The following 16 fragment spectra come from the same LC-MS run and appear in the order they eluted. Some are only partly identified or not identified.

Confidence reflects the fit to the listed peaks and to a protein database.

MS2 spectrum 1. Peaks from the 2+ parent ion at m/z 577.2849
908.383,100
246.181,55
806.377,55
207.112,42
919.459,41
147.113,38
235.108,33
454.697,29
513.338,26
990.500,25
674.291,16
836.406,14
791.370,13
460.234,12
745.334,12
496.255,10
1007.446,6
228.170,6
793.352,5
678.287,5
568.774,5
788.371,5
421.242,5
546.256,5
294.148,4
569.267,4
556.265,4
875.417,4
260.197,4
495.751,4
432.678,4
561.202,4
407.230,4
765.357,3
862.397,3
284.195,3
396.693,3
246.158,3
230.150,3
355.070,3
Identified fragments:
- y1, 147.11
- a2, 207.11
- y2-H2O, 228.17
- b2, 235.11
- y2, 246.18
- b8²⁺, 454.70
- y8²⁺, 460.23
- y9²⁺, 495.75
- prec-NH3²⁺, 568.77
- y7-H2O, 788.37
- y7, 806.38
- b8, 908.38
- y8, 919.46
- y9, 990.50
- b9, 1007.45
Proposed sequence: YAIGTQHDVK + a sodium ion in place of a proton (+21.982 Da) (site open)
Estimated confidence: fairly confident, 90%
Competing matches: none

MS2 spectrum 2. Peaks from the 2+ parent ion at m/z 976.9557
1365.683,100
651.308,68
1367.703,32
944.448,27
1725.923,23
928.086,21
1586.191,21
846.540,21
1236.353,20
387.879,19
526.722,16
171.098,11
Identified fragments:
- y5, 651.31
- y11, 1365.68
Proposed sequence: M[Oxidation]AETHPYNQVIPYTDR with an M+2 precursor
Estimated confidence: tentative, 60%
Competing matches: none

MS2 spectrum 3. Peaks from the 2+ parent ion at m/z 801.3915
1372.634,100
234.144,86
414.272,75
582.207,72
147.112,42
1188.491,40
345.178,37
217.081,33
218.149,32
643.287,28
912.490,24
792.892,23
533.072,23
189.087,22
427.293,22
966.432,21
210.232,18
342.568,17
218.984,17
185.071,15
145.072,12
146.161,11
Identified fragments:
- y1, 147.11
- DT-CO internal, 189.09
- DT internal, 217.08
- y2, 218.15
- b3, 345.18
- y4, 414.27
- b11²⁺, 643.29
- y8, 912.49
- b10, 1188.49
- y12, 1372.63
Proposed sequence: TKDDTEFSLEPVAK and a sodium ion in place of a proton (+21.982 Da), position not fixed by the fragments
Estimated confidence: fairly confident, 90%
Competing matches: none
Source protein: Phosphoglycerate kinase (pgk, P62410)
Location: 70-83
Species: Bdellovibrio bacteriovorus

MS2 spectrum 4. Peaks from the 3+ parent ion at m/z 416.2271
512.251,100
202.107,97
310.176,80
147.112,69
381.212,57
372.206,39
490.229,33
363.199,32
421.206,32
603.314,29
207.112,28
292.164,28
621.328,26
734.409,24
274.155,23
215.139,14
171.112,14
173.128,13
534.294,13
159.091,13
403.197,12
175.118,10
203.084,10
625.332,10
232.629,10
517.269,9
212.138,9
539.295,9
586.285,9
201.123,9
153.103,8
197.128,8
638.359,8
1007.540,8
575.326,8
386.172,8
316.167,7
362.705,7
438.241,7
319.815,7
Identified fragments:
- y1, 147.11
- IS-CO internal, 173.13
- IS internal, 201.12
- MA internal, 203.08
- b2-H2O, 274.16
- b2, 292.16
- y2, 310.18
- LMA internal, 316.17
- y3-H2O, 363.20
- y3, 381.21
- b3-H2O, 403.20
- b3, 421.21
- y4, 512.25
- b4-NH3, 517.27
- b4, 534.29
- b5-H2O, 603.31
- b5, 621.33
- y5, 625.33
- b6, 734.41
Proposed sequence: KYEISLMAYK with an M+1 precursor
Estimated confidence: fairly confident, 90%
Competing matches: none
Modifications: none
Formula: C58H92N12O16S
Monoisotopic mass: 1244.6475 Da
Source protein: Probable O-linked GlcNAc transferase (Bd3840, Q6MGT2)
Location: 393-402
Species: Bdellovibrio bacteriovorus
Order taken from the database: K1-Y2

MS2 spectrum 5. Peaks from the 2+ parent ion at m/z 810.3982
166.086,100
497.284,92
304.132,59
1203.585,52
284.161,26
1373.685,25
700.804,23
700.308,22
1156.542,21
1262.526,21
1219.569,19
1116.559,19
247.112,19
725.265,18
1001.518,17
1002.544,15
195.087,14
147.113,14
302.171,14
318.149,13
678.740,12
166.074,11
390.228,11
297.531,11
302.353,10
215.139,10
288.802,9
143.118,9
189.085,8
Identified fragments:
- y1, 147.11
- b2, 247.11
- b3, 304.13
- M[Oxidation]GL internal, 318.15
- y9, 1001.52
- y10, 1116.56
- y11, 1203.59
- y13, 1373.69
Proposed sequence: VM[Oxidation]GLSN[Deamidated]GQAEVQELK
Estimated confidence: fairly confident, 85%
Competing matches: none
Modifications: oxidation on M2 and deamidation on N6
Formula: C67H114N18O26S
Monoisotopic mass: 1618.7872 Da
Precursor error: -3.3 ppm
Source protein: Alanine--tRNA ligase (alaS, P61698)
Location: 487-501
Species: Bdellovibrio bacteriovorus
Order taken from the database: V1-M2, G7-L14

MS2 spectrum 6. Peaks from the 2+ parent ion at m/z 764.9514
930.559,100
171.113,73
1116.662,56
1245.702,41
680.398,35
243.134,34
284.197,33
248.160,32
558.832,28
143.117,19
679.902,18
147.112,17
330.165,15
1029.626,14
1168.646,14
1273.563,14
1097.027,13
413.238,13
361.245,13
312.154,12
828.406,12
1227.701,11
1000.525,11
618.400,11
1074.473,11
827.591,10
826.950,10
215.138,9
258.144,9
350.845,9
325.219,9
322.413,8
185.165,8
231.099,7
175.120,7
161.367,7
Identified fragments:
- a2, 143.12
- y1, 147.11
- b2, 171.11
- LT internal, 215.14
- LE internal, 243.13
- y2, 248.16
- b3, 284.20
- LES-H2O internal, 312.15
- LES internal, 330.17
- y3, 361.25
- b4, 413.24
- y10²⁺, 558.83
- y12²⁺, 679.90
- y8, 930.56
- y9, 1029.63
- y10, 1116.66
- b11, 1168.65
- y11-H2O, 1227.70
- y11, 1245.70
Proposed sequence: AVLESVGVK[Carbamidomethyl]DILTK
Estimated confidence: leaning, 70%
Competing matches: none

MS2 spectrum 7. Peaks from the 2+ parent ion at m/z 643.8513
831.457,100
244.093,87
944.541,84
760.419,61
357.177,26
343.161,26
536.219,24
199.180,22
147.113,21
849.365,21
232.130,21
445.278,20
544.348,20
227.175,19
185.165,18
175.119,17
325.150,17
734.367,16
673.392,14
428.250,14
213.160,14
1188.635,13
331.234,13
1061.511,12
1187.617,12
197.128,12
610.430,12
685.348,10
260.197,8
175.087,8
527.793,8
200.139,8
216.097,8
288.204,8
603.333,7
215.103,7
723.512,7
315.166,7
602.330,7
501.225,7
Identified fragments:
- y1, 147.11
- b2, 215.10
- N[Deamidated]Q-CO internal, 216.10
- N[Deamidated]Q internal, 244.09
- y2, 260.20
- a3, 315.17
- b3-H2O, 325.15
- y3, 331.23
- b3, 343.16
- N[Deamidated]QL internal, 357.18
- y4-NH3, 428.25
- y4, 445.28
- y10-H2O²⁺, 527.79
- y5, 544.35
- y6, 673.39
- y7, 760.42
- y8, 831.46
- y9, 944.54
- y11, 1187.62
Proposed sequence: VN[Deamidated]QLASEVNALK
Estimated confidence: confident, 99%
Competing matches: none
Modifications: deamidation on N2
Formula: C55H95N15O20
Monoisotopic mass: 1285.6878 Da
Precursor error: +0.2 ppm
Source protein: Flagellar motor switch protein FliG C-terminal domain-containing protein (B9G79_14110, A0A1Z3NB04)
Location: 199-210
Species: Bdellovibrio bacteriovorus
Order taken from the database: none

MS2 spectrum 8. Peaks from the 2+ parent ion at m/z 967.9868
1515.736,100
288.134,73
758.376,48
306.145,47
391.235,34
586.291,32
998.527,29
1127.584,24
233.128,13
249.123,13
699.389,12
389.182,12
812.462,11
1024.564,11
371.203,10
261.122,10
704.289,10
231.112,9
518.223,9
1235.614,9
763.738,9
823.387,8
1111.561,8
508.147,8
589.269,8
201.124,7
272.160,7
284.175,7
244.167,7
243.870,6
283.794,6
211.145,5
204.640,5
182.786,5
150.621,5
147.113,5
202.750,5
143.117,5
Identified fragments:
- y1, 147.11
- LS internal, 201.12
- LP internal, 211.15
- b2-H2O, 231.11
- PY-CO internal, 233.13
- b2, 249.12
- PY internal, 261.12
- TGL internal, 272.16
- y2, 284.18
- b3-H2O, 288.13
- b3, 306.15
- y3, 371.20
- PYQ internal, 389.18
- PYQE internal, 518.22
- y5, 586.29
- y6, 699.39
- PYQEAD internal, 704.29
- y13²⁺, 758.38
- y7, 812.46
- y9, 998.53
- y10, 1127.58
- b11, 1235.61
- y13, 1515.74
Proposed sequence: FTGLPYQEADLLSQSHK with an M+1 precursor
Estimated confidence: confident, 99%
Competing matches: none
Modifications: none
Formula: C87H132N22O28
Monoisotopic mass: 1932.9581 Da
Order taken from the database: F1-T2, P5-Q7, A9-D10, S13-Q14

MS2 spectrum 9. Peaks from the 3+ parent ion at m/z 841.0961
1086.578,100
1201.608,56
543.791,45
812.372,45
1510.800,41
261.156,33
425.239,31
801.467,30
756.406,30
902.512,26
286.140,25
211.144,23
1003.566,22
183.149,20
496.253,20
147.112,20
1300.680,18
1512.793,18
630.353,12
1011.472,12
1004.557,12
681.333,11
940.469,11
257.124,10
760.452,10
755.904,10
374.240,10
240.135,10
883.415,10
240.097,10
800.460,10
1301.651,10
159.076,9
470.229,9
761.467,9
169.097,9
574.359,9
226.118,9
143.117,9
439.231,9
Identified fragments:
- y1, 147.11
- AP internal, 169.10
- PL-CO internal, 183.15
- PL internal, 211.14
- AAP internal, 240.14
- AAGG internal, 257.12
- PLVD internal, 425.24
- b6, 439.23
- b7, 496.25
- y10²⁺, 543.79
- y5, 574.36
- y14²⁺, 755.90
- y7, 760.45
- y19-H2O²⁺, 940.47
- b14, 1011.47
- y10, 1086.58
- y11, 1201.61
- y12, 1300.68
- y14, 1510.80
Proposed sequence: GAAPAAGGAAAGGMPLVDPNDSVAK[Carboxymethyl]AVK
Estimated confidence: doubtful, 35%
Competing matches: none

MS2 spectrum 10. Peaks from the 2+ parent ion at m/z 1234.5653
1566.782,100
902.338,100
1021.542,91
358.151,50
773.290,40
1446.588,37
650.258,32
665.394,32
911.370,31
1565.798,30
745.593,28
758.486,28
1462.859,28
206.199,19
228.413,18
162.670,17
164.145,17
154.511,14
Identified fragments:
- b3, 358.15
- y5, 665.39
- b7, 773.29
- b8, 902.34
- y8, 1021.54
- b13, 1446.59
- y13, 1565.80
Proposed sequence: YGHNEGDEPAFTQPQMYELIK with an M+1 precursor
Estimated confidence: fairly confident, 90%
Competing matches: none
Modifications: none
Formula: C110H159N27O36S
Monoisotopic mass: 2466.1162 Da
Order taken from the database: Y1-H3, N4-D7, P9-Q13, P14-M16, Y17-K21

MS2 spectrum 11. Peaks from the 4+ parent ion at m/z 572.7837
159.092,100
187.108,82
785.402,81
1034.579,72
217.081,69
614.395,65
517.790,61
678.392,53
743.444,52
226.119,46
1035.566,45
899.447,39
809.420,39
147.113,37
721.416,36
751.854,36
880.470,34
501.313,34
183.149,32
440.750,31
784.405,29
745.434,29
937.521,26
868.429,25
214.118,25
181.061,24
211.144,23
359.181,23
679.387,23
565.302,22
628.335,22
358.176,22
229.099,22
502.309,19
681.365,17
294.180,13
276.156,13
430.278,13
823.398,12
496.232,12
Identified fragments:
- immonium W, 159.09
- a2, 217.08
- y4, 430.28
- y8²⁺, 440.75
- y5, 501.31
- y10²⁺, 517.79
- y6, 614.40
- y13²⁺, 681.37
- y7, 743.44
- y9, 937.52
- y10, 1034.58
Proposed sequence: DEWGPGHFPMVPGHEIAGVVR with an M+1 precursor
Estimated confidence: fairly confident, 90%
Competing matches: none
Modifications: none
Formula: C104H151N29O28S
Monoisotopic mass: 2286.1004 Da
Source protein: NADP-dependent alcohol dehydrogenase (adhA, Q6MPF5)
Location: 50-70
Species: Bdellovibrio bacteriovorus
Order taken from the database: D1-F8, P9-V11, G18-R21

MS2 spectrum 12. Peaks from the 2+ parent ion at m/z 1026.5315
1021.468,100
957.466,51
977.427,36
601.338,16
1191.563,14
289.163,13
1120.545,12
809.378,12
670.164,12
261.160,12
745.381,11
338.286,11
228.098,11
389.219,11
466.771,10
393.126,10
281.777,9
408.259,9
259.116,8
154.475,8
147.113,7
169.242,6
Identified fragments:
- y1, 147.11
- y2, 261.16
- FIQ internal, 389.22
- b6-H2O, 601.34
- y8-CH4SO, 745.38
- y8, 809.38
- y10-CH4SO, 957.47
- y10, 1021.47
- y11, 1120.55
- y12, 1191.56
Proposed sequence: LTSGLFIQAVPDGSVM[Oxidation]SANK with an M+1 precursor
Estimated confidence: fairly confident, 90%
Competing matches: none
Modifications: oxidation on M16
Formula: C89H147N23O30S
Monoisotopic mass: 2050.0405 Da
Source protein: Chemotaxis protein MotB (B9G79_03135, A0A1Z3N583)
Location: 180-199
Species: Bdellovibrio bacteriovorus
Order taken from the database: L1-Q8, P11-D12, G13-A18

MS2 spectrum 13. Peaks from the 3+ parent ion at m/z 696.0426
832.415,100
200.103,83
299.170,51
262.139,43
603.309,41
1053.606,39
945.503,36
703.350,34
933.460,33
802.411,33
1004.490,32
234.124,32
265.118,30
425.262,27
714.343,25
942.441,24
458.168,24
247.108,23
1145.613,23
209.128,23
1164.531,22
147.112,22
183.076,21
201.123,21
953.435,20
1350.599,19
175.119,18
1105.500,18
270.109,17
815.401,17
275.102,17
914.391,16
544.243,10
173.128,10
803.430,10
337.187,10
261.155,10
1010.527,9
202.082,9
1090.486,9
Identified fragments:
- y1, 147.11
- SL-CO internal, 173.13
- b2-NH3, 183.08
- b2, 200.10
- SL internal, 201.12
- NS internal, 202.08
- y2, 262.14
- b3, 299.17
- y5, 603.31
- y6-NH3, 714.34
- y7, 832.42
- y8, 945.50
- b10-H2O, 1010.53
- y10, 1145.61
Proposed sequence: AQVINTNSLSLITQNNIN[Deamidated]K
Estimated confidence: tentative, 40%
Competing matches: AQVINTNSLSLITQNN[Deamidated]INK (doubtful, 25%); AQVINTNSLSLITQN[Deamidated]NINK (doubtful, 25%)
Source protein: Flagellin (fliC, P04949)
Location: 2-20
Species: Escherichia coli

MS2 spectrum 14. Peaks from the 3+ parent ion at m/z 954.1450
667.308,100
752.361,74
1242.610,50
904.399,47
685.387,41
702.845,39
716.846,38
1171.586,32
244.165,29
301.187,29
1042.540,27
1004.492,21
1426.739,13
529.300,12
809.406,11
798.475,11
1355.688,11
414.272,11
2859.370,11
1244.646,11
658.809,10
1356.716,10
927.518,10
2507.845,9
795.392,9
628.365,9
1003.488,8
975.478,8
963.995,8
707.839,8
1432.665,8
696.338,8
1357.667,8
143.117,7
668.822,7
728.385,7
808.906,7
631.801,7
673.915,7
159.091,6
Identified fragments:
- a2, 143.12
- y2, 244.17
- y3, 301.19
- y4, 414.27
- y5, 529.30
- y6, 628.37
- b13-NH3²⁺, 658.81
- b13²⁺, 667.31
- y7, 685.39
- b7, 696.34
- b14-H2O²⁺, 707.84
- b14²⁺, 716.85
- b15²⁺, 752.36
- y8, 798.48
- b16²⁺, 808.91
- b16²⁺ iso1, 809.41
- y9, 927.52
- b10, 1003.49
- b10 iso1, 1004.49
- y10, 1042.54
- y11, 1171.59
- y12, 1242.61
- y13, 1355.69
- y14, 1426.74
- b14, 1432.67
Proposed sequence: GITDTAHAHVTNDVAIAEDELGVDIGPK with an M+2 precursor
Estimated confidence: confident, 99%
Competing matches: none
Modifications: none
Formula: C122H196N34O45
Monoisotopic mass: 2857.4094 Da
Source protein: Phosphoglycerate kinase (pgk, P62410)
Location: 277-304
Species: Bdellovibrio bacteriovorus
Order taken from the database: G1-H7, A8-V10, T11-D13, P27-K28

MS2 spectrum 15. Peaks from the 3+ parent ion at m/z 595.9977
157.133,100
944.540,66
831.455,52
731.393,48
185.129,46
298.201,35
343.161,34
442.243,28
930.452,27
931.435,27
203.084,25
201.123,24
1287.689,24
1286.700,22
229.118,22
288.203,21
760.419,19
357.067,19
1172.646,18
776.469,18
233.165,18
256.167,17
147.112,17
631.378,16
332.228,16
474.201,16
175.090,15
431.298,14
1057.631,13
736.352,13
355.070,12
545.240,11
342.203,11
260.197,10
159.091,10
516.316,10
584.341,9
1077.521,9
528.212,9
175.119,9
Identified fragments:
- y1, 147.11
- y3-H2O²⁺, 159.09
- b2, 201.12
- b7, 584.34
- y7, 731.39
Proposed sequence: VTAGAALVAADIPALDTSK with an M+2 precursor
Estimated confidence: tentative, 60%
Competing matches: none

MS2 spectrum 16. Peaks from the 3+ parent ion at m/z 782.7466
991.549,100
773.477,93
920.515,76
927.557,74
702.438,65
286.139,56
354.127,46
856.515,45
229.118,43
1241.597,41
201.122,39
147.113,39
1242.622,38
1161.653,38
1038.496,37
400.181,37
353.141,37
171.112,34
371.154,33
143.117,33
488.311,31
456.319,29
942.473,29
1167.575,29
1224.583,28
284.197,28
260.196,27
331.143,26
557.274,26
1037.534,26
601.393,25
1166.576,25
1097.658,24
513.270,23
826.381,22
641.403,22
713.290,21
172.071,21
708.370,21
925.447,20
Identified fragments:
- IG-CO internal, 143.12
- y1, 147.11
- IG internal, 171.11
- GN internal, 172.07
- a2, 201.12
- b2, 229.12
- y2, 260.20
- b3, 286.14
- IGC[Carbamidomethyl] internal, 331.14
- b4, 400.18
- y4, 488.31
- b5, 513.27
- y5, 601.39
- y6, 702.44
- b7-NH3, 713.29
- y7, 773.48
- b8-NH3, 826.38
- y8-CH4SO, 856.52
- y8, 920.52
- b9-NH3, 925.45
- y9-CH4SO, 927.56
- b9, 942.47
- y9, 991.55
- b10-H2O, 1038.50
- y11-CH4SO, 1097.66
- y11, 1161.65
- b13, 1241.60
Proposed sequence: LDGNIGC[Carbamidomethyl]LVNGAGLAM[Oxidation]ATLDIIK with an M+1 precursor
Estimated confidence: confident, 99%
Competing matches: none
Modifications: carbamidomethylation on C7 and oxidation on M16
Formula: C100H173N27O33S2
Monoisotopic mass: 2344.2131 Da
Source protein: Succinate--CoA ligase [ADP-forming] subunit beta (sucC, Q6MGW1)
Location: 255-277
Species: Bdellovibrio bacteriovorus
Order taken from the database: L1-D2, G6-V9, N10-A12, D20-I21

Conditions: The sample: organism: Bdellovibrio bacteriovorus; material: cells; extract: whole cell extract; method: Q Exactive, HCD, 120 min gradient. The protein sample was treated with trypsin for digestion. Fragmentation used: HCD.